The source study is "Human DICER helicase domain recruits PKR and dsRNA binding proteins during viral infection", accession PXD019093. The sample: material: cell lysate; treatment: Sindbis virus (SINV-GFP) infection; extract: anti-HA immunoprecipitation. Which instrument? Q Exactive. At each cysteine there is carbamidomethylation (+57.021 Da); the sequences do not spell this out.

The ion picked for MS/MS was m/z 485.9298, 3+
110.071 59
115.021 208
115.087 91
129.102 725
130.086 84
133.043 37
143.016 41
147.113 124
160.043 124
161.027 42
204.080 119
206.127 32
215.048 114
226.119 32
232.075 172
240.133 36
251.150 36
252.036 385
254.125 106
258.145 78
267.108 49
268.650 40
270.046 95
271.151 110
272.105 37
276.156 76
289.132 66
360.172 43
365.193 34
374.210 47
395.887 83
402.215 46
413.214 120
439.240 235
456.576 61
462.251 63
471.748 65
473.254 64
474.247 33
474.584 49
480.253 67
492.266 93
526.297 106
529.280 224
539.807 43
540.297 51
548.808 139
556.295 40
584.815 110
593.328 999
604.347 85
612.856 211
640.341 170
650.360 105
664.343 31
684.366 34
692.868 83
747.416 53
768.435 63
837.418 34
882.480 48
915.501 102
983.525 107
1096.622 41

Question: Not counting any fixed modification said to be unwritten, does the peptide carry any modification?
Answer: No modifications to list.

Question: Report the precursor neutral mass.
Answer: The m/z less the proton mass (1.00728), all multiplied by 3, is 1454.768 Da.

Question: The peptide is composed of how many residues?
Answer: 12 amino acid residues.

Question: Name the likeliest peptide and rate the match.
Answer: ACKITNKNLHEK
Confidence: 99%

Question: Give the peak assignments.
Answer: 129.102 is y1-H2O, 612.856 is y10 2+, 232.075 is b2, 640.341 is y5, 548.808 is y9 2+, 147.113 is y1, 413.214 is y3, 204.080 is a2, 983.525 is y8, 526.297 is y4, 492.266 is y8 2+, 604.347 is y10-NH3 2+, 130.086 is y1-NH3, 692.868 is y11 2+, 258.145 is y2-H2O, 276.156 is y2, 480.253 is prec-NH3 3+, 473.254 is b4, 768.435 is y6, 462.251 is y11 3+, 110.071 is imm H, 540.297 is y9-NH3 2+, 882.480 is y7, 402.215 is int. CKI, 539.807 is y9-H2O 2+, 360.172 is b3, 556.295 is b5-H2O, 133.043 is imm C(cam), 365.193 is int. NLH